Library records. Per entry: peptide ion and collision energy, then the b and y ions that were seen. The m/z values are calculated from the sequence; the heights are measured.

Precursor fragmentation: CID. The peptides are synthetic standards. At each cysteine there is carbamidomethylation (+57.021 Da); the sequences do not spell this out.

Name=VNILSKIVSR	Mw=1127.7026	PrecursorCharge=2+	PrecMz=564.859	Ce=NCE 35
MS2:
[175.119, 120] [y1];[214.119, 490] [b2];[262.151, 90] [y2];[301.703, 30] [y5²⁺];[327.203, 370] [b3];
[328.211, 80] [b6²⁺];[345.219, 90] [y6²⁺];[361.219, 170] [y3];[384.753, 30] [b7²⁺];[401.761, 150] [y7²⁺];
[434.287, 80] [b8²⁺];[440.287, 90] [b4];[458.303, 600] [y8²⁺];[474.303, 540] [y4];[477.803, 30] [b9²⁺];
[515.324, 550] [y9²⁺];[527.319, 110] [b5];[602.398, 330] [y5];[655.414, 70] [b6];[689.430, 1000] [y6];
[768.498, 100] [b7];[802.515, 730] [y7];[867.566, 70] [b8];[915.599, 240] [y8];[954.598, 70] [b9];
[1029.641, 20] [y9]

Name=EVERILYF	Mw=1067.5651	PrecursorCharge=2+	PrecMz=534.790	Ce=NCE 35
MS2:
[166.086, 300] [y1];[229.118, 20] [b2];[257.635, 10] [b4²⁺];[329.150, 1000] [y2];[370.719, 20] [b6²⁺];
[420.734, 30] [y6²⁺];[442.234, 140] [y3];[452.250, 590] [b7²⁺];[470.269, 20] [y7²⁺];[514.262, 50] [b4];
[555.318, 30] [y4];[627.346, 70] [b5];[711.419, 30] [y5];[740.430, 580] [b6];[840.461, 60] [y6];
[903.493, 390] [b7];[939.530, 10] [y7]

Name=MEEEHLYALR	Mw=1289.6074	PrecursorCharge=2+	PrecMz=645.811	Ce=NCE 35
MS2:
[261.090, 180] [b2];[288.203, 120] [y2];[359.240, 280] [y3];[385.163, 10] [b6²⁺];[386.727, 220] [y6²⁺];
[390.133, 130] [b3];[451.248, 60] [y7²⁺];[515.769, 400] [y8²⁺];[519.176, 80] [b4];[522.303, 1000] [y4];
[580.291, 280] [y9²⁺];[635.388, 740] [y5];[656.234, 170] [b5];[769.319, 440] [b6];[772.446, 870] [y6];
[901.489, 390] [y7];[932.382, 190] [b7];[1003.419, 120] [b8];[1030.532, 380] [y8];[1116.503, 140] [b9];
[1159.574, 80] [y9]

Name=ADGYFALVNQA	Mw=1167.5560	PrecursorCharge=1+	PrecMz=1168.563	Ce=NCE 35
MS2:
[431.225, 20] [y4];[544.309, 130] [y5];[554.225, 50] [b5];[615.346, 100] [y6];[625.262, 50] [b6];
[738.346, 320] [b7];[762.414, 120] [y7];[837.414, 710] [b8];[951.457, 400] [b9];[1079.516, 1000] [b10]